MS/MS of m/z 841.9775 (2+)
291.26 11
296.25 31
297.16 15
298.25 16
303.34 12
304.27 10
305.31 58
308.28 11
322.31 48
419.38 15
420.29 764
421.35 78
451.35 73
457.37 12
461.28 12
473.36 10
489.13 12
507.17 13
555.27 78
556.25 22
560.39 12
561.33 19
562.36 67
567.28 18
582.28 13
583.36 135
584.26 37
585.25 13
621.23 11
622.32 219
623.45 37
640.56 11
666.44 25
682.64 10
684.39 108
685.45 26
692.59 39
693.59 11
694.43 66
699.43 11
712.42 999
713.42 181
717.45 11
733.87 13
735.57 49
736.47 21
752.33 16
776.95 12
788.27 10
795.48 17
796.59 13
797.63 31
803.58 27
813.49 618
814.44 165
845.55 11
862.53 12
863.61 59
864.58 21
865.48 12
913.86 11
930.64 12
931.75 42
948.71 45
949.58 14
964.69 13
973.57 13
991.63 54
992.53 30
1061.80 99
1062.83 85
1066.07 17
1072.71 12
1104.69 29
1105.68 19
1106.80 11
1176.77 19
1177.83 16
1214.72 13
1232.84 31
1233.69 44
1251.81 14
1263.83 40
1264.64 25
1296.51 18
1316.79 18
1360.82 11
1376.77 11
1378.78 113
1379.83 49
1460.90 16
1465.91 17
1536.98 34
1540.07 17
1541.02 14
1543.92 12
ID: [+304.2054]-DSDIQQLQK[+304.2054]
Confidence in the match: 0.99
Molecular formula: C58[13C]14H123N19[15N]2O24
Precursor mass error: -3.3 ppm
Cleavages seen: 7 of 8
Peak identities: b1 at 420.29 | b1 isotope at 421.35 | y1 at 451.35 | y2-NH3 at 562.36 | b3 at 622.32 | b3 isotope at 623.45 | y3 at 692.59 | y3 isotope at 693.59 | b4 at 735.57 | b4 isotope at 736.47 | y4-NH3 at 803.58 | b5 at 863.61 | b5 isotope at 864.58 | y5-NH3 at 931.75 | y5 at 948.71 | y5 isotope at 949.58 | b6 at 991.63 | b6 isotope at 992.53 | y6 at 1061.80 | b7 at 1104.69 | b7 isotope at 1105.68 | b8 at 1232.84 | y8 at 1263.83 | y8 isotope at 1264.64

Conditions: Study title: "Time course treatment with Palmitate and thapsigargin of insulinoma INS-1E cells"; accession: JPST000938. Biological source: Rattus rattus. The digestion used trypsin. Setup: LTQ Orbitrap Velos, CID. MS2 resolution: low (0.5 m/z tolerance).